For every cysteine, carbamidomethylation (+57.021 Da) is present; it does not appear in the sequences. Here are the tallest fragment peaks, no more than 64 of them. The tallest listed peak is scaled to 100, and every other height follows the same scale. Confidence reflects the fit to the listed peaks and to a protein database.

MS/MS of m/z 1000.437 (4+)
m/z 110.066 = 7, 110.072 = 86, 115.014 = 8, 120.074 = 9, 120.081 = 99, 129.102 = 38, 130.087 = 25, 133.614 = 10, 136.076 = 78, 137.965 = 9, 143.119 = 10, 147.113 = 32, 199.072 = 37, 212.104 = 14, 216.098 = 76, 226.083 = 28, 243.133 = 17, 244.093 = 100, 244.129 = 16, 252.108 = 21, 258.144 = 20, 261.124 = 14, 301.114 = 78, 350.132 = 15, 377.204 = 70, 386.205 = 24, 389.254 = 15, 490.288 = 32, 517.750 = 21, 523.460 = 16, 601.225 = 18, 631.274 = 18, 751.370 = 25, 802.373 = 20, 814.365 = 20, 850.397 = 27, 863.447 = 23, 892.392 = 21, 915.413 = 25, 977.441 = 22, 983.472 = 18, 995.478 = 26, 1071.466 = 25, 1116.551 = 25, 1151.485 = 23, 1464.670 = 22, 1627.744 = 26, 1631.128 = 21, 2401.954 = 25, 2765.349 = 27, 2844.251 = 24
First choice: NEGIDLTHNPEFTTCEFYMAYADYHDLMEITEK as its M+1 isotope
Reliability: fairly confident, 90%
Modifications: only the fixed ones
Intensity explained: 63%
Bond coverage: 8 of 32
Protein: Lysine--tRNA ligase (KARS1, Q15046)
Location: 324-356
Organism: Homo sapiens
Neutral mass: 3997.719 Da (M+1 peak)
Fragment assignments: [(147.11, "y1"), (377.20, "y3"), (490.29, "y4"), (1464.67, "y12"), (1627.74, "y13"), (814.37, "y13(2+)"), (915.41, "y15(2+)"), (244.09, "b2"), (301.11, "b3"), (129.10, "y1-H2O"), (130.09, "y1-NH3"), (258.14, "y2-H2O"), (226.08, "b2-H2O"), (977.44, "b9-NH3"), (216.10, "a2"), (212.10, "int(NP)"), (243.13, "int(EI)"), (252.11, "int(HN)"), (350.13, "int(YAD)"), (110.07, "Imm-H"), (120.08, "Imm-F"), (136.08, "Imm-Y")]

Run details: Species: Homo sapiens. Protease: trypsin. Fragmentation: HCD.